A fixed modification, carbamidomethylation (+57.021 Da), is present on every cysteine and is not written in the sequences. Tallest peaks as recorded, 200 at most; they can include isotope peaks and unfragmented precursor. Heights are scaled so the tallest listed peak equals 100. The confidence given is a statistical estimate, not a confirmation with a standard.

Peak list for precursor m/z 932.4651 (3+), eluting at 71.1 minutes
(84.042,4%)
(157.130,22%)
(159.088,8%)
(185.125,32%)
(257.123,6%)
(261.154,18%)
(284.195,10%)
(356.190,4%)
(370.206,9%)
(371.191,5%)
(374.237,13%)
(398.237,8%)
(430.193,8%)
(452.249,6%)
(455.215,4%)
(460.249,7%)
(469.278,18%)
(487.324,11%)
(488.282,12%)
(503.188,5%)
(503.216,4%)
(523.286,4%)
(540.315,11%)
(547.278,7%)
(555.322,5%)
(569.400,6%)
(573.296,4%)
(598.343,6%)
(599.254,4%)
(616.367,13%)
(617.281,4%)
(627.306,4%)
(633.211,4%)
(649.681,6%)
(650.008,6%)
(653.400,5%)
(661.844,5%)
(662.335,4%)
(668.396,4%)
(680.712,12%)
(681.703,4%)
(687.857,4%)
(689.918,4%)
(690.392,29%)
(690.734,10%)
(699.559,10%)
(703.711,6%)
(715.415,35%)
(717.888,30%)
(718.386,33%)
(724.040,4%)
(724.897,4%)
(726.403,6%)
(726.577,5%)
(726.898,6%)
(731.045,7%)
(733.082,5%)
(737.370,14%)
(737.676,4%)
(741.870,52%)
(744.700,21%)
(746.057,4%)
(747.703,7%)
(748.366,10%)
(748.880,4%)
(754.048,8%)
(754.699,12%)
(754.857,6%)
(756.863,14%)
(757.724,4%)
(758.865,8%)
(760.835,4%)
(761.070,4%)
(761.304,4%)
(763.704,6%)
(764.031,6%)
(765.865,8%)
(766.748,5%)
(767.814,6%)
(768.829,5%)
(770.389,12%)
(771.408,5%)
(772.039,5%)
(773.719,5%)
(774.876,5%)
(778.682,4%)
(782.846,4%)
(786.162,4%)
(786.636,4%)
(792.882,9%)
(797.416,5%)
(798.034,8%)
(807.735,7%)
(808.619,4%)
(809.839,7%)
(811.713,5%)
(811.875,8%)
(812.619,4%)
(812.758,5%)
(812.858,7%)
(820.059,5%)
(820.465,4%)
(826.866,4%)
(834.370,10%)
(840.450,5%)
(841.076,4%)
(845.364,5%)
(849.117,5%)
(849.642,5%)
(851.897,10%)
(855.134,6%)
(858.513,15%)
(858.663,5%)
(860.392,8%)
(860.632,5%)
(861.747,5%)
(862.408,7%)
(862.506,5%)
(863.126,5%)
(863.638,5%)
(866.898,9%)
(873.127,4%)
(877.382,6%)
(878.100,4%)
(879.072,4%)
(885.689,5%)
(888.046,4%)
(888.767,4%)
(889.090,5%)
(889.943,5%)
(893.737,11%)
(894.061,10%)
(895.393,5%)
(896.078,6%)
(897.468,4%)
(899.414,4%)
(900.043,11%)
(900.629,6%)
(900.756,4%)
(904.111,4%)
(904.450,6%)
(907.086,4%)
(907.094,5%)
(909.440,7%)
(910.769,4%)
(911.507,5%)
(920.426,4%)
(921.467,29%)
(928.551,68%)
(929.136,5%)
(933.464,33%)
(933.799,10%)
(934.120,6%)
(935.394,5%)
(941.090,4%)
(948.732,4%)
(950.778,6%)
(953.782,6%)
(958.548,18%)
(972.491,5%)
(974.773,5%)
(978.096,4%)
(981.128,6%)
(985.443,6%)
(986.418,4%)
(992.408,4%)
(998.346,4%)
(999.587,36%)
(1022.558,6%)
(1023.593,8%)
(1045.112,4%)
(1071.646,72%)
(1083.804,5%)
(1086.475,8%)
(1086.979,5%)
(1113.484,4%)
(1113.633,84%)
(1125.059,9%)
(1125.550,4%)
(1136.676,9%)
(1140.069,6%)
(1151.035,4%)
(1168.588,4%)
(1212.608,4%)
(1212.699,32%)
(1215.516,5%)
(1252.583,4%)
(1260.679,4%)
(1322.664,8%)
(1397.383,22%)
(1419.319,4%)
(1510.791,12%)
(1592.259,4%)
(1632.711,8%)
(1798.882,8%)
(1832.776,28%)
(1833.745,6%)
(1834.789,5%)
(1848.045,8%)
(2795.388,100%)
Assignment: NPDITYIVSDNQIFGLTTGQASPTSR
Certainty: 60%
Observed mass: 2794.373 Da
Assignments: y4 = 460.249, y5 = 547.278, y13++ = 661.844, y14++ = 718.386, y13 = 1322.664, parent = 2795.388

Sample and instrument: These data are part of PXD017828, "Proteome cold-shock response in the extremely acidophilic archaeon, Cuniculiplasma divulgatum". The sample derives from Cuniculiplasma divulgatum. The sample: strain: S5 (JCM 30642T); material: cells; medium: modified DSMZ medium 88. The peptides come from proteins digested with trypsin.